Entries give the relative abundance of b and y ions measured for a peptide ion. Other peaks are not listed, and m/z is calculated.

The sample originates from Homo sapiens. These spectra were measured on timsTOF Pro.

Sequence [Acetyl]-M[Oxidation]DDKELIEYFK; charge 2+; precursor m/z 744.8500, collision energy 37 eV
294.181	96	y2
305.080	434	b2
457.245	712	y3
548.202	417	b4
586.287	869	y4
677.245	999	b5
699.371	547	y5
790.329	799	b6
812.455	573	y6
903.413	339	b7
941.498	304	y7
1032.455	417	b8
1069.593	200	y8
1184.620	200	y9
1195.519	487	b9
1299.647	460	y10

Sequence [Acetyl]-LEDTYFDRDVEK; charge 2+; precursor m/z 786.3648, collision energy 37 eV
276.155	651	y2
285.145	538	b2
375.224	515	y3
400.171	583	b3
490.251	999	y4
501.219	500	b4
646.352	257	y5
664.282	235	b5
761.379	553	y6
908.447	568	y7
1071.510	340	y8
1172.558	477	y9
1287.585	447	y10
1296.574	151	b10
1416.628	174	y11

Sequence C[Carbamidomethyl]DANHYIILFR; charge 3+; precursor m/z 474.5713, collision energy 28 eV
322.187	137	y2
347.102	205	b3
381.137	170	b6²⁺
435.271	219	y3
481.285	266	y7²⁺
548.355	471	y4
573.825	156	y9²⁺
598.204	148	b5
631.338	156	y10²⁺
661.440	999	y5
761.267	129	b6
824.503	66	y6
874.351	63	b7
961.562	170	y7
1075.605	186	y8

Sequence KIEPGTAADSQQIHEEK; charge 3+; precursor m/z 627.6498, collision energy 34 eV
276.155	216	y2
371.229	616	b3
405.198	471	y3
468.282	288	b4
499.749	536	y8²⁺
525.303	543	b5
542.257	999	y4
549.775	567	b11²⁺
592.781	591	y10²⁺
626.351	200	b6
628.299	727	y11²⁺
655.341	424	y5
678.823	607	y12²⁺
697.388	775	b7
755.860	543	y14²⁺
768.425	471	b8
783.400	919	y6
883.452	591	b9
911.458	80	y7
970.484	200	b10
998.490	599	y8
1113.517	400	y9
1184.554	392	y10
1255.591	376	y11

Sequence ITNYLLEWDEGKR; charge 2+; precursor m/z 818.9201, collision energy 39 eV
329.182	432	b3
360.235	350	y3
489.278	672	y4
492.245	999	b4
604.305	380	y5
605.329	275	b5
718.413	491	b6
790.384	391	y6
847.456	292	b7
919.427	836	y7
1032.511	216	y8
1033.535	205	b8
1145.595	350	y9
1148.562	251	b9
1277.605	158	b10
1308.658	199	y10
1422.701	350	y11
1462.721	345	b12

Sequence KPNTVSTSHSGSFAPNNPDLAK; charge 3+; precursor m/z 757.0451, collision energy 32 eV
331.234	322	y3
340.198	491	b3
434.730	628	y8²⁺
476.746	733	b9²⁺
520.262	620	b10²⁺
540.314	403	b5
543.314	467	y5
548.773	854	b11²⁺
592.289	991	b12²⁺
657.357	185	y6
659.325	508	y13²⁺
665.823	999	b13²⁺
701.341	951	b14²⁺
727.855	774	y14²⁺
771.400	669	y7
806.889	701	b16²⁺
815.426	467	b8
863.911	379	b17²⁺
865.411	467	y17²⁺
868.452	596	y8
939.489	411	y9
952.485	379	b9
965.469	749	y19²⁺
969.951	354	b19²⁺
1022.490	516	y20²⁺
1026.493	185	b20²⁺
1062.011	774	b21²⁺
1071.016	306	y21²⁺
1086.558	362	y10
1173.590	185	y11
1230.611	338	y12

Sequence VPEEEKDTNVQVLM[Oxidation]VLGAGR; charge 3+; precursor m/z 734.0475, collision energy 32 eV
303.178	302	y3
360.197	751	y7²⁺
360.199	589	y4
416.739	852	y8²⁺
455.214	85	b4
466.273	372	y9²⁺
473.283	612	y5
521.738	209	b9²⁺
530.303	790	y10²⁺
571.272	581	b10²⁺
572.352	503	y6
579.837	627	y11²⁺
584.256	287	b5
635.302	674	b11²⁺
684.836	999	b12²⁺
712.351	674	b6
719.387	945	y7
741.378	596	b13²⁺
808.943	418	y15²⁺
814.895	85	b14²⁺
827.378	465	b7
832.471	953	y8
864.430	906	b15²⁺
873.464	775	y16²⁺
920.972	302	b16²⁺
931.539	565	y9
937.986	380	y17²⁺
1002.507	201	y18²⁺
1042.469	318	b9
1051.033	573	y19²⁺
1059.598	232	y10
1141.537	465	b10
1158.666	519	y11
1269.596	194	b11

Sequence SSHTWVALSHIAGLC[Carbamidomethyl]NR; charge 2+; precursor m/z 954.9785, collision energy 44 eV
289.162	429	y2
312.130	342	b3
413.178	380	b4
449.193	304	y3
562.277	206	y4
599.257	999	b5
619.298	119	y5
690.335	640	y6
698.326	331	b6
769.363	239	b7
803.419	380	y7
882.447	244	b8
940.478	348	y8
969.479	266	b9
1027.510	266	y9
1106.538	119	b10
1140.594	320	y10
1211.631	119	y11
1290.659	369	b12
1310.700	71	y12

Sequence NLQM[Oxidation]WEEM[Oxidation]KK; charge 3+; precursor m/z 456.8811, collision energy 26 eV
228.134	522	b2
275.208	555	y2
356.193	466	b3
422.243	810	y3
433.707	999	y6²⁺
503.228	655	b4
507.225	577	y7²⁺
551.286	910	y4
571.254	677	y8²⁺
680.328	799	y5
866.408	766	y6

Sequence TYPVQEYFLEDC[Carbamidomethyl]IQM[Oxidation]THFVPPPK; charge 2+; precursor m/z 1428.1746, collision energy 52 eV
265.118	778	b2
341.218	471	y3
438.271	999	y4
537.340	451	y5
922.515	471	y8

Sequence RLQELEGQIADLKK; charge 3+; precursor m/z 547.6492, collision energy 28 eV
264.150	342	b4²⁺
270.192	167	b2
275.208	355	y2
287.682	191	y5²⁺
320.692	148	b5²⁺
344.224	185	y6²⁺
388.292	276	y3
398.251	268	b3
436.764	339	y8²⁺
477.754	260	b8²⁺
503.319	344	y4
527.294	999	b4
574.356	832	y5
622.348	281	y11²⁺
640.378	771	b5
687.440	488	y6
769.420	413	b6
815.499	58	y7
826.442	239	b7
872.520	318	y8
954.500	286	b8
1001.563	119	y9
1253.648	122	b11

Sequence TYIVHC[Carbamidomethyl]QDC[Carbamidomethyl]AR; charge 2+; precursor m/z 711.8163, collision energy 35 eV
265.118	813	b2
378.202	953	b3
406.187	918	y3
477.271	604	b4
614.330	558	b5
649.272	488	y5
774.360	279	b6
809.303	825	y6
946.362	465	y7
1045.430	999	y8
1158.514	662	y9

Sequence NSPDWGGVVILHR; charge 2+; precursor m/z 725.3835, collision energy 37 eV
299.135	296	b3
312.178	437	y2
414.162	108	b4
425.262	999	y3
538.346	549	y4
600.241	155	b5
637.414	746	y5
657.263	174	b6
714.284	33	b7
736.483	118	y6
793.504	411	y7
813.353	141	b8
850.526	628	y8
912.421	237	b9
1036.605	237	y9
1151.632	151	y10
1248.685	82	y11
1275.648	128	b12